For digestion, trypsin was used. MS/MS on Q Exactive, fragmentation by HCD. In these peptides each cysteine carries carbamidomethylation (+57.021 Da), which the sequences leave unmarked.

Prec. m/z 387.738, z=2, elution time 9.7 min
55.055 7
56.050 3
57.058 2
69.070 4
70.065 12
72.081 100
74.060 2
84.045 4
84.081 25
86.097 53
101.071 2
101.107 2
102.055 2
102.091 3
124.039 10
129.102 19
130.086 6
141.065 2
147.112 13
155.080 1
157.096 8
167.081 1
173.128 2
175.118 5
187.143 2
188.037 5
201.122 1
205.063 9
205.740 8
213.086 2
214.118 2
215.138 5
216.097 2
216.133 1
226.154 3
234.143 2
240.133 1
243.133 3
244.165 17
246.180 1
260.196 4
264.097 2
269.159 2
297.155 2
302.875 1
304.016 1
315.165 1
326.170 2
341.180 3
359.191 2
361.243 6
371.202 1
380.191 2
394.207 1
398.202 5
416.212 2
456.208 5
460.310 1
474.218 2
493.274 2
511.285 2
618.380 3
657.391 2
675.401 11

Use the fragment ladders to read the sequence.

The uncharged mass of the precursor at m/z 387.738 (2+) is 773.461 Da.

y series, C-terminal residue first, counted from water plus a proton (19.018):
y1 147.112: +128.094 = K
y2 260.196: +113.084 = L/I
y3 361.243: +101.047 = T
y4 460.310: +99.067 = V
y6 618.380: +158.070 = possibly A + S, or G + T (order not shown)
y7 675.401: +57.021 = G
MH+ exceeds the last y ion by 99.07, corresponding to V

The b ions, taken from the N-terminus, build up from a proton (1.007):
b ion 157.096: +156.089 = possibly R, or G + V (order not shown)
b ion 214.118: +57.022 = G
b ion 315.165: +101.047 = T

The assignment is VGGTVTIK, and calculation gives its mass as 773.465 Da. Note that the steps do not separate L from I.

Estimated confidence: 99%
Identified fragments:
147.11  y1
260.20  y2
361.24  y3
460.31  y4
618.38  y6
675.40  y7
157.10  b2
214.12  b3
315.17  b4
130.09  y1-17
657.39  y7-18
297.16  b4-18
129.10  a2
173.13  int TV-28
187.14  int TI-28
201.12  int TV
215.14  int TI
216.10  int GGT
359.19  int GTVT
72.08  V immonium
74.06  T immonium
84.08  K-17 immonium
86.10  L/I immonium
101.11  K immonium